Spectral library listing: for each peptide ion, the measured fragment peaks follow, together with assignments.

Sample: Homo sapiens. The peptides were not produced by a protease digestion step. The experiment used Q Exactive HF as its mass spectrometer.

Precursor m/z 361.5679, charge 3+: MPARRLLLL
[84.0815, 194]
[86.0972, 3449] "Imm-L/I"
[104.0535, 2157] "Imm-M"
[120.0813, 1323]
[129.1027, 794]
[132.1024, 821] "y1"
[157.1340, 909]
[159.0922, 462]
[166.0867, 479]
[185.1287, 211]
[187.0865, 233]
[243.1590, 306]
[254.1616, 701]
[278.1536, 398]
[311.1832, 512]
[331.7267, 261]
[345.5663, 212]
[358.2225, 203]
[372.2203, 344]
[407.7565, 1206]
[421.7532, 648]
[464.2985, 727]
[469.2680, 644]
[476.2992, 291] "b8(2+)"
[478.2951, 284]
[538.3057, 321]
[589.3475, 1443]
[690.4399, 693]
[707.4678, 374] "int PARRLL"
[792.5565, 684]
[807.4375, 641]
[810.5118, 770] "a7"
[820.5504, 470]
[838.5063, 1019] "b7"
[838.5638, 1881]
[854.5972, 177] "y7"
[892.5258, 1520]
[923.5980, 1826]
[934.6193, 618] "y8-17"
[951.6486, 9999] "y8"
Confidence: 95%

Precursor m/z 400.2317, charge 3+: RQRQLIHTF
[84.0452, 378] "Imm-Q-17"
[84.0816, 644]
[86.0972, 3054] "Imm-L/I"
[110.0719, 3645] "Imm-H"
[120.0813, 3840] "Imm-F"
[129.1027, 784]
[132.1023, 623]
[136.0760, 842]
[166.0867, 1711] "y1"
[219.1133, 381]
[249.1238, 401] "y2-18"
[259.1180, 1750]
[267.1344, 1273] "y2"
[285.1681, 507] "b2"
[343.7281, 576]
[381.2289, 832]
[441.2687, 377] "b3"
[495.3003, 388]
[508.7995, 446]
[654.4166, 807] "a5"
[682.4089, 1156] "b5"
[767.4997, 4004] "a6"
[778.4683, 587] "b6-17"
[795.4974, 5522] "b6"
[799.5355, 4316]
[887.5331, 694]
[904.5594, 7236] "a7"
[915.5303, 657] "b7-17"
[932.5545, 9999] "b7"
[954.5491, 429]
[987.5964, 2766]
[1005.6049, 1044] "a8"
[1015.5906, 1422] "b8-18"
[1033.6008, 3166] "b8"
[1039.6376, 646]
[1051.6158, 2517]
[1134.6653, 822]
[1163.6461, 552]
[1180.6698, 7841]
[1198.6746, 610] "precursor"
Confidence: 99%

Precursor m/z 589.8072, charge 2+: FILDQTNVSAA
[86.0972, 5004] "Imm-L/I"
[90.0557, 1236] "y1"
[116.0711, 893]
[120.0812, 3125] "Imm-F"
[131.0818, 2690] "int SA-28"
[159.0767, 5532] "int SA"
[161.0923, 6215] "y2"
[183.1495, 1894]
[211.1445, 2021]
[219.1341, 1499]
[233.1651, 9999] "a2"
[248.1242, 2359] "y3"
[261.1600, 5659] "b2"
[272.1607, 3755]
[342.1309, 917]
[342.2390, 2553]
[410.2322, 965]
[418.7362, 1180]
[419.2376, 1431]
[467.2615, 1505]
[467.7633, 2162]
[495.3411, 1218]
[509.8077, 902]
[523.8055, 1012]
[617.3309, 1081] "b5"
[671.3353, 1161]
[700.3690, 2451] "b6-18"
[718.3786, 976] "b6"
[721.4376, 3720]
[740.3571, 908]
[790.4547, 2075]
[814.4108, 1463] "b7-18"
[815.3992, 1202] "b7-17"
[818.4486, 1152]
[832.4216, 2876] "b7"
[836.4640, 6850]
[904.5331, 2822]
[1019.6072, 2998]
[1047.6060, 6410]
[1178.6992, 3300]
Confidence: 99%